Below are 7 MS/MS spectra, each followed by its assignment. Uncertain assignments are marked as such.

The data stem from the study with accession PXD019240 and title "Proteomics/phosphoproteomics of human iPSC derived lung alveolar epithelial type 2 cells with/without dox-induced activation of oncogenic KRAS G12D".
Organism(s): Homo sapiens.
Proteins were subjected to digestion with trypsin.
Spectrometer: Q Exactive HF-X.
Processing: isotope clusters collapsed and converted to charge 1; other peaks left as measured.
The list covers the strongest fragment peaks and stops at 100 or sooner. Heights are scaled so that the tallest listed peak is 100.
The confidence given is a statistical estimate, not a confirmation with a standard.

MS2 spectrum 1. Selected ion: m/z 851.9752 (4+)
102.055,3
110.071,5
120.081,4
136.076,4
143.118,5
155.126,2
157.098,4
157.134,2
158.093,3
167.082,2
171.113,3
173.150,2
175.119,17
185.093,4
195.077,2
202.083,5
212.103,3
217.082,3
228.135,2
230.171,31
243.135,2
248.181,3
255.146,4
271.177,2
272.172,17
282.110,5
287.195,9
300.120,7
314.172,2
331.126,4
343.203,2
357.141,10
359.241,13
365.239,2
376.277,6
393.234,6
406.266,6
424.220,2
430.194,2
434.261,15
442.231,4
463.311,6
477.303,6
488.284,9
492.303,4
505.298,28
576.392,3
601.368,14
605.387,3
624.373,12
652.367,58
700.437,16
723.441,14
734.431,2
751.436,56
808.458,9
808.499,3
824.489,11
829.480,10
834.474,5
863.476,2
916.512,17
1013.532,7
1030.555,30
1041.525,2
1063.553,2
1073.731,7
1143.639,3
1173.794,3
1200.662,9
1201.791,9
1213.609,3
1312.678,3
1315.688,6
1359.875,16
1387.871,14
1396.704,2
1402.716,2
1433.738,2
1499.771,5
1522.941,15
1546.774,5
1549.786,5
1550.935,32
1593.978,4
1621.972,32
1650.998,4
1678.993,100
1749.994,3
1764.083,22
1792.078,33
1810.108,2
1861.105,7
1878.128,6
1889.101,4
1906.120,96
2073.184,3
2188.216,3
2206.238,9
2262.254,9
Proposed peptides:
#1 [+229.1629]-K[+229.1629]K[+229.1629]EQWYAGINPSDGINSEVLEAIR (confidence 99%)
Mods: a TMT 6/10/11-plex tag on the N-terminus, a TMT 6/10/11-plex tag on K1 and a TMT 6/10/11-plex tag on K2 | Molecular formula: C144[13C]12H249N36[15N]3O45 | Explained intensity: 65% | Organism: Homo sapiens | Neutral mass: 3403.872 Da
Identified fragments:
1678.993	b8+
1906.120	b10+
1792.078	b9+
1621.972	b7+
1550.935	b6+
230.171	tag ion
1030.555	y9+
1764.083	a9+
916.512	y8+
175.119	y1+
700.437	y6+
1359.875	a5+
1522.941	a6+
1387.871	b5+
601.368	y5+
359.241	y3+
829.480	y7+
357.141	int(PSDG)
488.284	y4+
1200.662	y11+
2262.254	b14+
1201.791	b4+
300.120	int(PSD)
1073.731	b3+
1013.532	y9-NH3+
1315.688	y12+
1878.128	a10+
143.118	int(GI-CO)
202.083	int(NS)
282.110	int(PSD-H2O)
1499.771	y14+
1593.978	a7+
157.098	int(PS-CO)
1889.101	b10-NH3+
136.076	immonium Y
185.093	int(PS)
1650.998	a8+
331.126	int(NSE)
212.103	int(NP)
2188.216	b13-NH3+
158.093	y1-NH3+
217.082	int(SE)
171.113	int(GI)
1143.639	y10+
102.055	immonium E
1173.794	a4+
2073.184	b12-NH3+
167.082	int(PS-H2O)
271.177	y2-NH3+
314.172	int(LEA)
228.135	int(IN)
1402.716	y13+
430.194	int(NSEV)
243.135	int(LE)

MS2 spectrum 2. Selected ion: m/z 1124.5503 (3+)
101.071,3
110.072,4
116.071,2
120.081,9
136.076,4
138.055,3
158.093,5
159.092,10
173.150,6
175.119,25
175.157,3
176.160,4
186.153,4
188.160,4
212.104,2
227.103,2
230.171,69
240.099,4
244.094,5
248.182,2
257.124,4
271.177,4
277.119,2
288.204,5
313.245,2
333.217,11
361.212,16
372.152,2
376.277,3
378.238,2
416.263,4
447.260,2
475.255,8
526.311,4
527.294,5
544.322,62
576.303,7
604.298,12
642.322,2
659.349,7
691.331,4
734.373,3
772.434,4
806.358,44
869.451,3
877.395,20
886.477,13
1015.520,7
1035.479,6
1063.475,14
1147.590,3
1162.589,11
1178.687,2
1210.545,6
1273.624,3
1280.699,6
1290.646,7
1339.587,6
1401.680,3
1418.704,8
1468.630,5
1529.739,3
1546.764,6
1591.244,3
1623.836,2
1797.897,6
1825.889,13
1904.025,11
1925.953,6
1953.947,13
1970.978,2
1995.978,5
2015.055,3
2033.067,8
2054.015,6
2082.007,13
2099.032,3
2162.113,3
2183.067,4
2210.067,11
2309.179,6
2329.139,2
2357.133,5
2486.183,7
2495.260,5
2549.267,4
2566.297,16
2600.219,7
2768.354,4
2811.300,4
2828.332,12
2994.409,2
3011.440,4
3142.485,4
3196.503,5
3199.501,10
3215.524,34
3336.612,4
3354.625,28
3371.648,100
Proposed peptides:
#1 [+229.1629]-MNESDAWFEEK[+229.1629]QQQFENLDQQLR (confidence 99%)
Mods: a TMT 6/10/11-plex tag on the N-terminus and a TMT 6/10/11-plex tag on K11 | Molecular formula: C141[13C]8H225N37[15N]2O48S | Explained intensity: 81% | Organism: Homo sapiens | Neutral mass: 3370.629 Da
Identified fragments:
3371.648	precursor+
230.171	tag ion
544.322	y4+
806.358	b5+
175.119	y1+
877.395	b6+
361.212	b1+
2566.297	y18+
1063.475	b7+
1953.947	b12+
1825.889	b11+
2082.007	b13+
886.477	y7+
2828.332	b19+
604.298	b3+
2210.067	b14+
333.217	a1+
1162.589	y9+
1904.025	y13+
159.092	immonium W
120.081	immonium F
475.255	b2+
2033.067	y14+
1418.704	y11+
1290.646	y10+
2600.219	b17+
576.303	a3+
659.349	y5+
1015.520	y8+
2486.183	b16+
1210.545	b8+
2309.179	y16+
1797.897	a11+
1339.587	b9+
1546.764	y12+
2054.015	a13+
1035.479	a7+
1925.953	a12+
158.093	y1-NH3+
1468.630	b10+
2357.133	b15+
244.094	int(NE)
288.204	y2+
527.294	y4-NH3+
2495.260	y17+
416.263	y3+
772.434	y6+
2549.267	y18-NH3+
2811.300	b19-NH3+
691.331	b4+
526.311	y4-H2O+
271.177	y2-NH3+
2768.354	y20+
257.124	int(QQ)
3011.440	y22+
2162.113	y15+
1401.680	y11-NH3+
1273.624	y10-NH3+
869.451	y7-NH3+
101.071	immonium Q
1529.739	y12-NH3+
2015.055	y14-H2O+
447.260	a2+
2329.139	a15+
372.152	int(DQQ)
2994.409	y22-NH3+
277.119	int(FE)
642.322	y5-NH3+

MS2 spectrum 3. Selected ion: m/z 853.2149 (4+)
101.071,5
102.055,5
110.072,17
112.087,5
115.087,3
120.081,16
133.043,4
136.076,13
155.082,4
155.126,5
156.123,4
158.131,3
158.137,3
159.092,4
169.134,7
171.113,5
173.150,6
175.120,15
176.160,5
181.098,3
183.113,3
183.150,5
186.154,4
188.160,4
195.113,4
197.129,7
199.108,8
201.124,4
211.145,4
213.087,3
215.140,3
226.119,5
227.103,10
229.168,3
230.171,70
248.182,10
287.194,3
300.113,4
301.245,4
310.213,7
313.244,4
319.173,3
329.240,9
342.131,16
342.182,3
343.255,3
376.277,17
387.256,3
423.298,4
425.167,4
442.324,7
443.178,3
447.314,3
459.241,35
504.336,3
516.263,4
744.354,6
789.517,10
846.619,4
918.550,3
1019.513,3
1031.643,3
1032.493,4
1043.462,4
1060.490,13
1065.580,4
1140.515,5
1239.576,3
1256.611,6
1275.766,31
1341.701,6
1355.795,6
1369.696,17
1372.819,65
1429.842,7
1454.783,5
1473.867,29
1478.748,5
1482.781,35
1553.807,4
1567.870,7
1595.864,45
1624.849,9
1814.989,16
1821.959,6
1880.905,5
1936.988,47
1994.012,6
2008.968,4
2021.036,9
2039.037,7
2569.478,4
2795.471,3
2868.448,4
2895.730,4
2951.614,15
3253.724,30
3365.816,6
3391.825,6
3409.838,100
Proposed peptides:
#1 [+229.1629]-GGDGPMC[+57.0215]RPVILLPEDTPPFLELK[+229.1629]GSR (confidence 99%)
Mods: a TMT 6/10/11-plex tag on the N-terminus, carbamidomethylation on C7 and a TMT 6/10/11-plex tag on K24 | Molecular formula: C146[13C]8H251N37[15N]2O43S2 | Explained intensity: 72% | Organism: Homo sapiens | Neutral mass: 3408.830 Da
Identified fragments:
3409.838	precursor+
230.171	tag ion
1372.819	y10+
1936.988	b16+
1595.864	b13+
1482.781	b12+
459.241	b3+
1275.766	y9+
1473.867	y11+
1369.696	b11+
120.081	immonium F
1814.989	y14+
342.131	int(PED)
2951.614	y24+
175.120	y1+
1060.490	b8+
789.517	y5+
227.103	int(PE)
199.108	int(TP)
310.213	int(PVI)
197.129	int(PV)
169.134	int(PV-CO)
1567.870	a13+
1821.959	b15+
744.354	b6+
1256.611	b10+
1341.701	a11+
1355.795	y10-NH3+
102.055	immonium E
183.150	int(LP-CO)
1454.783	a12+
112.087	immonium R-NH3
1140.515	b9-NH3+
171.113	int(TP-CO)
1043.462	b8-NH3+
516.263	b4+
133.043	immonium C(cam)
211.145	int(LP)
423.298	int(PVIL)
195.113	int(PP)
155.082	int(GP)
1032.493	a8+
1031.643	y7+
342.182	int(PPF)
443.178	int(PEDT)
1239.576	b10-NH3+
319.173	y3+
287.194	b1+
1019.513	b17++
181.098	int(TP-H2O)

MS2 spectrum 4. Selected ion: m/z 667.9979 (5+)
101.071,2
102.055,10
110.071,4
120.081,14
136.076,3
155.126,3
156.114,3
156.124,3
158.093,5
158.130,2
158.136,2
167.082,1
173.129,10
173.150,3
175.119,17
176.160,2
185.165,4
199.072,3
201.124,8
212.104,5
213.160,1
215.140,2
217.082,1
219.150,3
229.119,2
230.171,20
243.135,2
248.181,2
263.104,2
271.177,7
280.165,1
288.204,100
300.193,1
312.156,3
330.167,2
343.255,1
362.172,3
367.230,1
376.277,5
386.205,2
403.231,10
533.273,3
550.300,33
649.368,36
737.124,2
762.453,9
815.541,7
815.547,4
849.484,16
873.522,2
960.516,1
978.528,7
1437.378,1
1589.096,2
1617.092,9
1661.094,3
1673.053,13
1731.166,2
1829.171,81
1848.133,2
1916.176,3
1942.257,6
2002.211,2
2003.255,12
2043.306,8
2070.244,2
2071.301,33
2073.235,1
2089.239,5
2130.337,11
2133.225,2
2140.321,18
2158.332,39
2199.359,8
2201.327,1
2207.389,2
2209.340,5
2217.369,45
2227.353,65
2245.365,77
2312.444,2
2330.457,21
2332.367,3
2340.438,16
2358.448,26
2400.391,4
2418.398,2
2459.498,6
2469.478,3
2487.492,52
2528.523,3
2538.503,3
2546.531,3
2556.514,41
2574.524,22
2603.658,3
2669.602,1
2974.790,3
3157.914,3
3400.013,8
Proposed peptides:
#1 [+229.1629]-LK[+229.1629]DK[+229.1629]SK[+229.1629]PDLESSLESLVFDLR (confidence 99%)
Mods: a TMT 6/10/11-plex tag on the N-terminus, a TMT 6/10/11-plex tag on K2, a TMT 6/10/11-plex tag on K4 and a TMT 6/10/11-plex tag on K6 | Molecular formula: C139[13C]16H259N31[15N]4O44 | Explained intensity: 86% | Organism: Homo sapiens | Neutral mass: 3334.953 Da
Identified fragments:
288.204	y2+
1829.171	b8+
2245.365	b12+
2227.353	b12-H2O+
2487.492	b14+
2217.369	a12+
2556.514	b15-H2O+
2158.332	b11+
649.368	y5+
2071.301	b10+
550.300	y4+
2358.448	b13+
2574.524	b15+
2330.457	a13+
230.171	tag ion
2140.321	b11-H2O+
175.119	y1+
2340.438	b13-H2O+
849.484	y7+
120.081	immonium F
2130.337	a11+
403.231	y3+
173.129	int(SL-CO)
102.055	immonium E
1617.092	b6+
762.453	y6+
2043.306	a10+
201.124	int(SL)
815.541	b3+
271.177	y2-NH3+
978.528	y8+
2459.498	a14+
1942.257	b9+
158.093	y1-NH3+
185.165	int(LV-CO)
533.273	y4-NH3+
2546.531	a15+
362.172	int(VFD)
312.156	int(LES-H2O)
199.072	int(ES-H2O)
2469.478	b14-H2O+
263.104	int(FD)
243.135	int(LE)
1589.096	a6+
330.167	int(LES)
386.205	y3-NH3+
215.140	int(LE-CO)
229.119	int(DL)
343.255	b1+
217.082	int(ES)
960.516	y8-H2O+
2669.602	b16-H2O+
300.193	int(SLV)
213.160	int(LV)

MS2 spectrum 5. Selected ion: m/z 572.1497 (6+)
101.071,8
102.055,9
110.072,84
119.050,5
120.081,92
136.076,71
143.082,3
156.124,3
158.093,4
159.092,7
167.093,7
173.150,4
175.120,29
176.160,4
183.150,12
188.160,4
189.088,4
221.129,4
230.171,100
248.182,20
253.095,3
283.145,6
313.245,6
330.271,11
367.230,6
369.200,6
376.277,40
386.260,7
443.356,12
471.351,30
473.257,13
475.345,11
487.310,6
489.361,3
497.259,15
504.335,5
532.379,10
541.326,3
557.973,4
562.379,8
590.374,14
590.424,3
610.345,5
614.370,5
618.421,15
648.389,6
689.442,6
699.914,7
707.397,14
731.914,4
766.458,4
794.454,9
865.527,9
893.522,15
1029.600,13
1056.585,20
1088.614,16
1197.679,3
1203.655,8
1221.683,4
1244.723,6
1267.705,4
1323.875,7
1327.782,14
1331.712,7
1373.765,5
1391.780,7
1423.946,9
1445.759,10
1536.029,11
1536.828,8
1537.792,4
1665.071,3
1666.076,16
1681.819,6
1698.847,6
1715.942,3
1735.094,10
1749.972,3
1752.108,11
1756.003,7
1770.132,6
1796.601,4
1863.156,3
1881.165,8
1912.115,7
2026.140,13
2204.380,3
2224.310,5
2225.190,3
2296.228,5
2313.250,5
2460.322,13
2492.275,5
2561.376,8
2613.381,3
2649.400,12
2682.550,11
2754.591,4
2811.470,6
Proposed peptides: no reliable match
Neutral mass: 3426.855 Da

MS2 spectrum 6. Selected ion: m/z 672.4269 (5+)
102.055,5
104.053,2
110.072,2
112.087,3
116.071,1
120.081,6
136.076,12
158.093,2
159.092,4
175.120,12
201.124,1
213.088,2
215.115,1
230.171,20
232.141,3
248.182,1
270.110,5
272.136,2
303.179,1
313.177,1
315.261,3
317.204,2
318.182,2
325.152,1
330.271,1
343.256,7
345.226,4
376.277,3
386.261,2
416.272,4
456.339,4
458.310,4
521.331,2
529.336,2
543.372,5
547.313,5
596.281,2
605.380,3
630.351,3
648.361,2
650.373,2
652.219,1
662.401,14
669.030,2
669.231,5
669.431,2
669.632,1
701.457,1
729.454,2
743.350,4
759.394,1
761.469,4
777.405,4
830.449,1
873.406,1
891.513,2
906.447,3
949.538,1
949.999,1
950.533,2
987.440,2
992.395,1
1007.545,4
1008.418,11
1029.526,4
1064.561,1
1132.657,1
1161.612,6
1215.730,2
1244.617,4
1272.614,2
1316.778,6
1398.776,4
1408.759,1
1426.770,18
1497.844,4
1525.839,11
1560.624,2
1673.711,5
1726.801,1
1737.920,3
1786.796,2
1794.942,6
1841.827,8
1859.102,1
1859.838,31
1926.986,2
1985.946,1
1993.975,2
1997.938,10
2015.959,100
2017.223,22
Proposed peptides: unknown
Neutral mass: 3357.098 Da

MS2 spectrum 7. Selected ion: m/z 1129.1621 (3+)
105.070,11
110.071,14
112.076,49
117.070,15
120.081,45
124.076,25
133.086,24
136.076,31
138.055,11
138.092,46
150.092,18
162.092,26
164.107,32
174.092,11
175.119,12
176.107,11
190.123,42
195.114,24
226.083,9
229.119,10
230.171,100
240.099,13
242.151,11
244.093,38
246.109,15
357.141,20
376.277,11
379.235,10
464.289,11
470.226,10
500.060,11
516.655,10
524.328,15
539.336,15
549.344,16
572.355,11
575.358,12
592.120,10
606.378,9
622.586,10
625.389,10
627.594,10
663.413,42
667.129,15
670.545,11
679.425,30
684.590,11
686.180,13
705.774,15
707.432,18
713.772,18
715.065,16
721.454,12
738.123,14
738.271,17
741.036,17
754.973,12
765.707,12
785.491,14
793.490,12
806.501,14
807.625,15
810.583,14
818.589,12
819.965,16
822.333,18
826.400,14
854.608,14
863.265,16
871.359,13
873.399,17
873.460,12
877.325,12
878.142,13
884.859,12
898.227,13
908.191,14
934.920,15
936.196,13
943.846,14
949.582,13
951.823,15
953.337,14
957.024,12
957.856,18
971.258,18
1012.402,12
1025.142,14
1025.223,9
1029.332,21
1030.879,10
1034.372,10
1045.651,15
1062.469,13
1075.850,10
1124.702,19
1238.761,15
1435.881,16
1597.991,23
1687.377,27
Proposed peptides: no reliable match
Neutral mass: 3384.464 Da